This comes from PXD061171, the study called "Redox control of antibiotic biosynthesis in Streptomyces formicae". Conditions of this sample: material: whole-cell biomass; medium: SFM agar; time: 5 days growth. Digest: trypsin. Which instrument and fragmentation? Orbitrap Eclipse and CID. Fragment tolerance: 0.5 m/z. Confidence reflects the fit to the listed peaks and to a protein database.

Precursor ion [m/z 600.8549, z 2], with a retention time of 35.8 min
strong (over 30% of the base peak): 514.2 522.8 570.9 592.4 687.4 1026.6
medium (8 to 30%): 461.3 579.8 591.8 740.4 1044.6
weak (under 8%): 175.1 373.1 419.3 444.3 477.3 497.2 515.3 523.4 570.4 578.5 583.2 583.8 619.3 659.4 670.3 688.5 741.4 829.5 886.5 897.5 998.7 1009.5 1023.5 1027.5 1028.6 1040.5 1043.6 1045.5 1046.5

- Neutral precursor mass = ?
  Neutral mass: 1199.695 Da; formula: (m/z − 1.00728) × 2.

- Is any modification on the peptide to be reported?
  Yes, the peptide carries a TMTpro tag on the N-terminus.

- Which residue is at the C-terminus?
  Arginine, i.e. R.

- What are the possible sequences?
  [TMTpro]-RPEPLER
Conf.: fairly high

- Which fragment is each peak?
  y1: 175.1
b1: 461.3
y4: 514.2
y4 M+1: 515.3
prec-H2O 2+: 591.8
a3: 659.4
b3-NH3: 670.3
b3: 687.4
b3 M+1: 688.5
y6: 740.4
y6 M+1: 741.4
b5: 897.5
b6-NH3: 1009.5
b6: 1026.6
b6 M+1: 1027.5